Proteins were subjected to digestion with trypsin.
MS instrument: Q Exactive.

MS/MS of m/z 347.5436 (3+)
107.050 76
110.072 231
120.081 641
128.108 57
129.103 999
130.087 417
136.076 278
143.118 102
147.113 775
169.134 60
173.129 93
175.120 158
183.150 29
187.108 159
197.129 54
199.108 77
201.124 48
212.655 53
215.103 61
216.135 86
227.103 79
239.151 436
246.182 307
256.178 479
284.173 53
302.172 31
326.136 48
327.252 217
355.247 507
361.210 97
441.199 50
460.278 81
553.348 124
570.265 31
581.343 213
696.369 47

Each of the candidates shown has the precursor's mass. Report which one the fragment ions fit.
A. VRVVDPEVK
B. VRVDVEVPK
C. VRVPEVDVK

Pick C, VRVPEVDVK. Matched b and y ions by option: 4 for A, 3 for B and 7 for C.

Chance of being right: 99%
Marked peaks: 147.113 is y1, 246.182 is y2, 361.210 is y3, 460.278 is y4, 256.178 is b2, 355.247 is b3, 581.343 is b5, 129.103 is y1-H2O, 130.087 is y1-NH3, 239.151 is b2-NH3, 327.252 is a3, 553.348 is a5, 169.134 is internal VP-CO, 187.108 is internal VD-CO, 197.129 is internal VP, 199.108 is internal PE-CO, 215.103 is internal VD, 227.103 is internal PE, 441.199 is internal PEVD